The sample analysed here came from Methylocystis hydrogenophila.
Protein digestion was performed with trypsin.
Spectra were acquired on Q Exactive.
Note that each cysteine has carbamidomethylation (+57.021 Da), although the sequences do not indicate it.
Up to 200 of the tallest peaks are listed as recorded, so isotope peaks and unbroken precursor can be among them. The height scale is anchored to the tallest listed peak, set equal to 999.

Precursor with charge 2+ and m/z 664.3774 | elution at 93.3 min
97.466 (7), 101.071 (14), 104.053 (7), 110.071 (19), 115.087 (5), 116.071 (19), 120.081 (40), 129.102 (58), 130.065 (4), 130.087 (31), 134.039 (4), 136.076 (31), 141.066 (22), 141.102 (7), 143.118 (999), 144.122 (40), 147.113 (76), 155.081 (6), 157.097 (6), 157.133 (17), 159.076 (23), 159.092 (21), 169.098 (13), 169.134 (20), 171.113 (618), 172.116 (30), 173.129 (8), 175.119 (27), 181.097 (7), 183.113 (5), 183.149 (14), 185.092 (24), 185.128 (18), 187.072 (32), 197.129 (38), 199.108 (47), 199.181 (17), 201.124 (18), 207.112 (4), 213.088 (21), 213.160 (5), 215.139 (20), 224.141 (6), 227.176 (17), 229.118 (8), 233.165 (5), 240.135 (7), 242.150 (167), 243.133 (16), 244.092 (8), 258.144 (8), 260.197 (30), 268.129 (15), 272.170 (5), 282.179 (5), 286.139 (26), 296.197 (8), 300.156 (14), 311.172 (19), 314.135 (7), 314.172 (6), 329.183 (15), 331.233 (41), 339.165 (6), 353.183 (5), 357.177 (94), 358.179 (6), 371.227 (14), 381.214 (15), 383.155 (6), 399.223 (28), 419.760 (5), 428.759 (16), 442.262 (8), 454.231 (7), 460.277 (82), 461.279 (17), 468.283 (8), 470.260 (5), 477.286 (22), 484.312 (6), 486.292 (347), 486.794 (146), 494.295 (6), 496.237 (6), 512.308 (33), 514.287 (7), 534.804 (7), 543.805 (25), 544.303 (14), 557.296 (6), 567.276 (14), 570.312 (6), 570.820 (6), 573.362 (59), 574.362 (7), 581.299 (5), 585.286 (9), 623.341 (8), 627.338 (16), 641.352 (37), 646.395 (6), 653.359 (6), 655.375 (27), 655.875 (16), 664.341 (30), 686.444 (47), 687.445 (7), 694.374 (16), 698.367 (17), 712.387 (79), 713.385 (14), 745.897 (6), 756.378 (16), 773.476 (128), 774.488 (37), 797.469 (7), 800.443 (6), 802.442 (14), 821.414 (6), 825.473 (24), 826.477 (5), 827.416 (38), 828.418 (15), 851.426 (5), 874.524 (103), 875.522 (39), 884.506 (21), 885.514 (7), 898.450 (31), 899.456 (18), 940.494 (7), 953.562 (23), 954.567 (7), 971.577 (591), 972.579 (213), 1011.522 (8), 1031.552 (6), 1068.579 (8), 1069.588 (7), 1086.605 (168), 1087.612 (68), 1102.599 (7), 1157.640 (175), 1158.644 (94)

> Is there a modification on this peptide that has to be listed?
None to report.

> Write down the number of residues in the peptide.
Residues: 13.

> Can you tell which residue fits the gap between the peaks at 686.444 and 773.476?
That is a gap of 87.032, so it matches serine (S) (residue mass 87.032).

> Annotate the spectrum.
- y1-H2O, 129.102
- y1-NH3, 130.087
- a2, 143.118
- a2 M+1, 144.122
- y1, 147.113
- internal IA-CO, 157.133
- internal AD-CO, 159.076
- b2, 171.113
- b2 M+1, 172.116
- internal SL-CO, 173.129
- internal PT-H2O, 181.097
- internal SL-H2O, 183.113
- internal DP-CO, 185.092
- internal IA, 185.128
- internal AD, 187.072
- internal PT, 199.108
- internal LI-CO, 199.181
- internal SL, 201.124
- internal DP, 213.088
- internal IE-CO, 215.139
- b3-H2O, 224.141
- internal LI, 227.176
- b3, 242.150
- internal IE, 243.133
- y2, 260.197
- internal PTS-H2O, 268.129
- internal PTS, 286.139
- internal IAD, 300.156
- internal DPT, 314.135
- internal IEA, 314.172
- a4, 329.183
- y3, 331.233
- b4-H2O, 339.165
- b4, 357.177
- b4 M+1, 358.179
- internal PTSL, 399.223
- y8-H2O++, 428.759
- y4-H2O, 442.262
- b5, 454.231
- y4, 460.277
- y4 M+1, 461.279
- y9-H2O++, 477.286
- y9++, 486.292
- y9++ M+1, 486.794
- internal PTSLI, 512.308
- y10-H2O++, 534.804
- y10++, 543.805
- y10++ M+1, 544.303
- y5, 573.362
- y5 M+1, 574.362
- internal PTSLIE, 641.352
- precursor-H2O++, 655.375
- precursor-H2O++ M+1, 655.875
- y6, 686.444
- y6 M+1, 687.445
- y7, 773.476
- y8, 874.524
- y8 M+1, 875.522
- y9-H2O, 953.562
- y9-H2O M+1, 954.567
- y9, 971.577
- y9 M+1, 972.579
- y10, 1086.605
- y10 M+1, 1087.612
- y11, 1157.640
- y11 M+1, 1158.644

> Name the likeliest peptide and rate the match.
GIADPTSLIEAIK, probability 0.99

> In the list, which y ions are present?
y1, y2, y3, y4, y5, y6, y7, y8, y9, y10 and y11.

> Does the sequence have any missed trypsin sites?
Zero missed sites.

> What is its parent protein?
4-hydroxythreonine-4-phosphate dehydrogenase (pdxA, A0ABX6EIH2, Methylocystis rosea), residues 314 to 326.